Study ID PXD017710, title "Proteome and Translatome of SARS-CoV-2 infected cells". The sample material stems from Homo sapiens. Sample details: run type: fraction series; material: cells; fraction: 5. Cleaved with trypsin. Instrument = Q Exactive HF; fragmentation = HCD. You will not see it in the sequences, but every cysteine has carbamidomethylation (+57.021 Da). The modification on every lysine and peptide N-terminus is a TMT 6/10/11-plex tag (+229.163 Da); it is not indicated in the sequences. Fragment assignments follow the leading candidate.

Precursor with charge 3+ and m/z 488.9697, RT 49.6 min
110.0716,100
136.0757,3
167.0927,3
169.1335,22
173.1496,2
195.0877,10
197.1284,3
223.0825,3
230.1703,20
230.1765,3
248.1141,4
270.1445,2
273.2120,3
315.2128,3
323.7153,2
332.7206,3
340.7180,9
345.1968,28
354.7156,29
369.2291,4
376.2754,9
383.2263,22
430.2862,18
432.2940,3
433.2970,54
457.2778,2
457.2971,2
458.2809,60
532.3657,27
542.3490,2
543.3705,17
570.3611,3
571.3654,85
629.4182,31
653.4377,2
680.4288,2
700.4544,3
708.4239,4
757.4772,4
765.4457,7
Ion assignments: 376.28 is y1, 433.30 is y2, 532.37 is y3, 629.42 is y4, 315.21 is y4^2+, 700.45 is y5, 757.48 is y6, 345.20 is b1, 458.28 is b2, 571.37 is b3, 708.42 is b4, 354.72 is b4^2+, 765.45 is b5, 383.23 is b5^2+, 430.29 is a2, 543.37 is a3, 680.43 is a4, 167.09 is HG-CO internal, 169.13 is PV-CO internal, 195.09 is HG internal, 197.13 is PV internal, 110.07 is H immonium, 230.17 is cleaved tag
Rank 1: DLIHGAPVGK
Certainty: firm
Also possible: nothing close
Mods: only the fixed ones | Elemental formula: C61[13C]8H115N15[15N]2O17 | Calculated mass: 1463.8866 Da | Error: +0.5 ppm | Explained intensity: 92% | Backbone bonds with an ion: 9 of 9 | Order not fixed by the main ion series: none